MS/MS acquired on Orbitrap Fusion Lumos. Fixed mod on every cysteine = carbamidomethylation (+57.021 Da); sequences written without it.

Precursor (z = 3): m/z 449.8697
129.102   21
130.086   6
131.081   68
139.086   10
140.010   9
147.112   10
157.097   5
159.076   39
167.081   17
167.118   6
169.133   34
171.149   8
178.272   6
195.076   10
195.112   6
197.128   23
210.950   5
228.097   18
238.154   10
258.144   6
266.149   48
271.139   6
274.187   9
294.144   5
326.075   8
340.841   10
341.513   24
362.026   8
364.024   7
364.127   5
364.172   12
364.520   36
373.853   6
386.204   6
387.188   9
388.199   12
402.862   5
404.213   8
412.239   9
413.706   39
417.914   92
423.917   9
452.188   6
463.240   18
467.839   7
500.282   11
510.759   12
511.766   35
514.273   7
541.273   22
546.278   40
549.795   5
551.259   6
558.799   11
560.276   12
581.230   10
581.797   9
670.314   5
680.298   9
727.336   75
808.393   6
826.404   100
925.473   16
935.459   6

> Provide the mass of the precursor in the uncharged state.
Computed: 1346.587 Da. Method: (m/z − 1.00728) × 3.

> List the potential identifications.
1. SAS[Phospho]PVVGEHQEK [0.99]

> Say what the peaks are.
y_7 (826.40) | y_6 (727.34) | a_2 (131.08) | y_10-98(2+) (546.28) | y_7(2+) (413.71) | b_2 (159.08) | y_9(2+) (511.77) | int(PV-28) (169.13) | y_9(3+) (341.51) | int(PV) (197.13) | y_4 (541.27) | y_1-18 (129.10) | b_3-98 (228.10) | y_8(2+) (463.24) | y_8 (925.47) | y_6(2+) (364.17) | y_1 (147.11) | y_3-17 (387.19) | y_11-98(2+) (581.80) | y_3 (404.21) | b_3 (326.08) | int(GEHQ) (452.19) | y_1-17 (130.09) | y_3-18 (386.20) | y_4(2+) (271.14) | y_7-18 (808.39) | y_2-18 (258.14) | int(S[Phospho]PV) (364.13) | y_5 (670.31) | int(VG) (157.10)